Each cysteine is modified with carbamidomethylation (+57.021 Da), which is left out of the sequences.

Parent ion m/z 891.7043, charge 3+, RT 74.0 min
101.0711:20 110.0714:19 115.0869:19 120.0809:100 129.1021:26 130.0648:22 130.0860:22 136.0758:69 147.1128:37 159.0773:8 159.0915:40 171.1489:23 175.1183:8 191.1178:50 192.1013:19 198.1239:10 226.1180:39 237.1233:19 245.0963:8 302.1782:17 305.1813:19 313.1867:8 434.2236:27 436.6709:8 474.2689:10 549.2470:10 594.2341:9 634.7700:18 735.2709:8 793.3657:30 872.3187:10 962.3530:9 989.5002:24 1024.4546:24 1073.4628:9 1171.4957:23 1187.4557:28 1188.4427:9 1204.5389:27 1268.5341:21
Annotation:
* 101.0711 = Imm-Q
* 110.0714 = Imm-H
* 120.0809 = Imm-F
* 129.1021 = y1-H2O
* 130.0860 = y1-NH3
* 147.1128 = y1
* 159.0773 = internal-GT
* 159.0915 = Imm-W
* 191.1178 = a2
* 198.1239 = internal-PQ-CO
* 226.1180 = internal-PQ
* 245.0963 = internal-PM[Oxidation]
* 305.1813 = y3
* 434.2236 = y4
* 549.2470 = y5
* 634.7700 = y12++
* 735.2709 = internal-PQCSFD
* 793.3657 = y7
* 1024.4546 = y10
* 1171.4957 = y11
* 1204.5389 = y12-CH4SO
* 1268.5341 = y12
Interpretation: AFPQCSFDHWEPM[Oxidation]SGSPFDEGTK, probability 90%
PTMs: oxidation on M13
Formula: C118H161N29O39S2
Explained intensity: 65%
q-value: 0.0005
From protein: Tr-type G domain-containing protein (PTTT1_LOCUS10886, A0A8J9X1A3)
Precursor neutral mass: 2672.091 Da

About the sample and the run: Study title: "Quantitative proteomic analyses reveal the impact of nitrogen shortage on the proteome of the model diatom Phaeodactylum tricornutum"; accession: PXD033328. Sample organism: Phaeodactylum tricornutum. The sample: strain: Pt1 CCMP2561; material: cells; time: 7 days. Enzyme used for proteolysis: trypsin. Mass spectrometer: Q Exactive HF. Fragmentation method: HCD.